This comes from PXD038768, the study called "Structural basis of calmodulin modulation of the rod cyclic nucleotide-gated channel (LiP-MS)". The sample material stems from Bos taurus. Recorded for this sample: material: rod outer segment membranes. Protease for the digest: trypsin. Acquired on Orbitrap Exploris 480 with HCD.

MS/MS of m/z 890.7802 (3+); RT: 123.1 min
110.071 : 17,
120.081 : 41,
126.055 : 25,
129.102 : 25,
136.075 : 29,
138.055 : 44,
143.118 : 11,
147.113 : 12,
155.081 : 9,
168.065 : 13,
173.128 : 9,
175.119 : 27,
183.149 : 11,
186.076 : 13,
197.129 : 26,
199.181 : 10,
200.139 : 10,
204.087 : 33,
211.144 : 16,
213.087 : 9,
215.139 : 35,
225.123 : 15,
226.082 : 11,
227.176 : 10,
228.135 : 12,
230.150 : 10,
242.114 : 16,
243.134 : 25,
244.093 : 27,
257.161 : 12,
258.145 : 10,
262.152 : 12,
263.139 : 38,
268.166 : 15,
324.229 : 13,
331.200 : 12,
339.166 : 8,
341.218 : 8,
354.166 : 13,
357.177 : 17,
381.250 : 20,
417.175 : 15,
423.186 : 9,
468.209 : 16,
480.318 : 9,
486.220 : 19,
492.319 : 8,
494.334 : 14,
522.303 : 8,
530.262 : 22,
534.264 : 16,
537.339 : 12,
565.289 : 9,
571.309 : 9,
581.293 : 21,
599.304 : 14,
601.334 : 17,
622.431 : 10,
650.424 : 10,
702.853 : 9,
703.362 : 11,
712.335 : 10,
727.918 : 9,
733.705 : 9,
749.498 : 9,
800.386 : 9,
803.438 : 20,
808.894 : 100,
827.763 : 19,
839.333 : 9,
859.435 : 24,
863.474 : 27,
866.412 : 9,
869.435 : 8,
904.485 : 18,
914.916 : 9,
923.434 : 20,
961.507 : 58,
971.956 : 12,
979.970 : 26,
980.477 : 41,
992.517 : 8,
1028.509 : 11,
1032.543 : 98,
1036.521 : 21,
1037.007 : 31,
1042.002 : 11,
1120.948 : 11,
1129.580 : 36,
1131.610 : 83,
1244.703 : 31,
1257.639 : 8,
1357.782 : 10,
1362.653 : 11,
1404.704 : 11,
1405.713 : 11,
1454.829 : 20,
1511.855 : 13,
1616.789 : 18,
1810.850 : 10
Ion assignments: y1 = 175.119 | y2 = 262.152 | y4 = 522.303 | y7 = 863.474 | y8 = 992.517 | y9 = 1129.580 | y9++ = 565.289 | y10 = 1257.639 | y11 = 1404.704 | y11++ = 702.853 | y13 = 1616.789 | y13++ = 808.894 | y14++ = 866.412 | y15++ = 923.434 | y16++ = 979.970 | y17++ = 1036.521 | b2 = 243.134 | b4 = 486.220 | b5 = 599.304 | y13-NH3++ = 800.386 | y15-NH3++ = 914.916 | b2-H2O = 225.123 | b3-H2O = 354.166 | b4-H2O = 468.209 | b5-H2O = 581.293 | a2 = 215.139 | a5 = 571.309 | IEN-H2O internal = 339.166 | NLI internal = 341.218 | IEN internal = 357.177 | imm H = 110.071 | imm F = 120.081 | y16++ iso1 = 980.477 | y11 iso1 = 1405.713
Matches:
1. EIENLILNDPDFQHENLNFLSR, 0.99
Modified residues: none
Chemical formula: C118H180N32O39
Monoisotopic mass: 2669.3085 Da
Error: +3.8 ppm
Share of listed intensity explained: 36%
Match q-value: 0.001
Species: Bos taurus